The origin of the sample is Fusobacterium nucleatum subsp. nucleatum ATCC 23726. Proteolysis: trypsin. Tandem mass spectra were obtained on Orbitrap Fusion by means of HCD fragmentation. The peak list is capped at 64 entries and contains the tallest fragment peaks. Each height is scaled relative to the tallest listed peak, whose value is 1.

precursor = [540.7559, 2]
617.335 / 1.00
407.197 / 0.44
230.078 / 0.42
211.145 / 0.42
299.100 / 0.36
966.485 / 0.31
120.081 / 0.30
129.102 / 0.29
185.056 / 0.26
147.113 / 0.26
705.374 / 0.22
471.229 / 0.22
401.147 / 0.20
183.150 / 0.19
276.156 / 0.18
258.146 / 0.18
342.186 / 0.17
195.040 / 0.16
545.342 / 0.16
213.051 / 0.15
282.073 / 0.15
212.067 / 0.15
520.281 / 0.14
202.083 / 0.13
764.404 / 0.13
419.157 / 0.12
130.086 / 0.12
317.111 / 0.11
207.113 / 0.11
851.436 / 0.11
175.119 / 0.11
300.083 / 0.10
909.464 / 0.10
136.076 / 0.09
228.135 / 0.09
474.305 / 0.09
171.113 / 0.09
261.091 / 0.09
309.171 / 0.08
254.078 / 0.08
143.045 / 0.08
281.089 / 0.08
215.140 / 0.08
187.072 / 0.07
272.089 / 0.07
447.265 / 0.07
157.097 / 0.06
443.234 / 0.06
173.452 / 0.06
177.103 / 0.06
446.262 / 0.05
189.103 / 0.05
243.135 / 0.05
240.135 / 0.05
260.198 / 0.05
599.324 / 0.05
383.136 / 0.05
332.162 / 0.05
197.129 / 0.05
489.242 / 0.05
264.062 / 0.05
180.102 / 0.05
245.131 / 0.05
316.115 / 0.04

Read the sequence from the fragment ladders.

Neutral precursor mass: 1079.497 Da, from m/z 540.7559 at charge 2+.

y ladder, read from the C-terminal end, beginning with water plus a proton (19.018):
y1 147.113: +128.095 = K
y2 276.156: +129.043 = E
y3 407.197: +131.041 = M
y4 520.281: +113.084 = L/I
y5 617.335: +97.054 = P
y6 764.404: +147.069 = F
y7 851.436: +87.032 = S
MH+ minus the last y ion: 229.07 = maybe D + N; order not shown

Starting from a proton (1.007), the b series reads from the N-terminus:
b2 230.078: +229.071 = maybe D + N; order not shown
b3 317.111: +87.033 = S

These steps get as far as <229.071>SFPLMEK, leaving the gaps open. Any L could be I.

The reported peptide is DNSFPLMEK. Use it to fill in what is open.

DN weighs 229.070, for the gap of 229.071.
The whole peptide comes to 1079.496 Da, against 1079.497 measured.

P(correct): 0.99
Interpreted peaks: 147.11 (y1 +K), 276.16 (y2 +E), 407.20 (y3 +M), 520.28 (y4 +L), 617.34 (y5 +P), 309.17 (y5^2), 764.40 (y6 +F), 851.44 (y7 +S), 230.08 (b2 +DN), 317.11 (b3 +S), 129.10 (y1-H2O), 130.09 (y1-NH3), 258.15 (y2-H2O), 599.32 (y5-H2O), 212.07 (b2-H2O), 213.05 (b2-NH3), 299.10 (b3-H2O), 300.08 (b3-NH3), 202.08 (a2), 183.15 (int(PL-CO)), 211.15 (int(PL)), 245.13 (int(FP)), 261.09 (int(ME)), 332.16 (int(SFP)), 342.19 (int(PLM)), 471.23 (int(PLME)), 120.08 (immonium F)
Further peaks fit a co-eluting peptide: IGGFC[+57.0215]ASLVR [z=2] - 171.11 (b2), 175.12 (y1), 228.14 (b3), 474.31 (y4), 545.34 (y5), 705.37 (y6), 909.46 (y8), 966.49 (y9)